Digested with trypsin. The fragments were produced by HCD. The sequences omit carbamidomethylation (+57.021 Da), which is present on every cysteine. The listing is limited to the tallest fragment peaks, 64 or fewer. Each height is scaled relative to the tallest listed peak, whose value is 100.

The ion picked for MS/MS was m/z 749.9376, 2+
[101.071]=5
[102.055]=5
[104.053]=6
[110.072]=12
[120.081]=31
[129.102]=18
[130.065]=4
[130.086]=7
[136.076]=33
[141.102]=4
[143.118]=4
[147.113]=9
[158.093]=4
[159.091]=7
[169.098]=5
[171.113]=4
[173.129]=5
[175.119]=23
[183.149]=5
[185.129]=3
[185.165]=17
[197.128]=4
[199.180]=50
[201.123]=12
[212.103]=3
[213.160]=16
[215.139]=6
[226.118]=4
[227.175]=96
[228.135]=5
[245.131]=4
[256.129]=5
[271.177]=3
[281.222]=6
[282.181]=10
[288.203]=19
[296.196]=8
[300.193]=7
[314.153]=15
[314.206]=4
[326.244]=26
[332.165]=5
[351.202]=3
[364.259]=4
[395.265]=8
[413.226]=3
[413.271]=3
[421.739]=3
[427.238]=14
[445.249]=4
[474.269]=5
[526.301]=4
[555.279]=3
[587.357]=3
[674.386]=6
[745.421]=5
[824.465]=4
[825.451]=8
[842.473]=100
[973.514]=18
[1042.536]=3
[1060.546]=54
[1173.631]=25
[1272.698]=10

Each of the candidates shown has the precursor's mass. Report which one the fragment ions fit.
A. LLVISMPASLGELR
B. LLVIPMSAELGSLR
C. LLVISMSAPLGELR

The peptide is LLVISMPASLGELR (A).

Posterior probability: 99%
Interpreted peaks: y1 = 175.12, y2 = 288.20, y4 = 474.27, y5 = 587.36, y6 = 674.39, y7 = 745.42, y8 = 842.47, y8²⁺ = 421.74, y9 = 973.51, y10 = 1060.55, y11 = 1173.63, y12 = 1272.70, b2 = 227.18, b3 = 326.24, y1-NH3 = 158.09, y2-NH3 = 271.18, y8-H2O = 824.47, y8-NH3 = 825.45, y8-NH3²⁺ = 413.23, y10-H2O = 1042.54, a2 = 199.18, int(PA-CO) = 141.10, int(LG-CO) = 143.12, int(PA) = 169.10, int(LG) = 171.11, int(IS-CO) = 173.13, int(LV-CO) = 185.17, int(IS) = 201.12, int(LV) = 213.16, int(PAS) = 256.13, int(VIS-H2O) = 282.18, int(VIS) = 300.19, int(ISM-H2O) = 314.15, int(ISM) = 332.17, int(PASLGE) = 555.28, Imm-E = 102.06, Imm-M = 104.05